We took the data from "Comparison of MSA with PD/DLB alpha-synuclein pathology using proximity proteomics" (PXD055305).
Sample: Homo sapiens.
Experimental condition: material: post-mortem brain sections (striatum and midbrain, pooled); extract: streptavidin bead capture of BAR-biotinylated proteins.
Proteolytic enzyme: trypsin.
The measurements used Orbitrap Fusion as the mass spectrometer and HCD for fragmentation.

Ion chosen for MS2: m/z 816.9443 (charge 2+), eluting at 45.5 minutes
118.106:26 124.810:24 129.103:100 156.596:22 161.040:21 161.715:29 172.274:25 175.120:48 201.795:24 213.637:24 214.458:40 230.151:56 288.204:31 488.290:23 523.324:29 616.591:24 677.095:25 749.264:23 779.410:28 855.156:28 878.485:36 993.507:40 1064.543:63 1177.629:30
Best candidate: EPTKLADVYQAELR - 0.90
Calculated monoisotopic mass: 1631.8519 Da
Bond coverage: 8 of 13
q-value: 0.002
Protein: Glial fibrillary acidic protein (GFAP, P14136)
Order not fixed by the main ion series: E1-K4, Y9-Q10, A11-E12
What each peak is: 175.120 [y(1)], 288.204 [y(2)], 488.290 [y(4)], 779.410 [y(6)], 878.485 [y(7)], 993.507 [y(8)], 1064.543 [y(9)], 1177.629 [y(10)]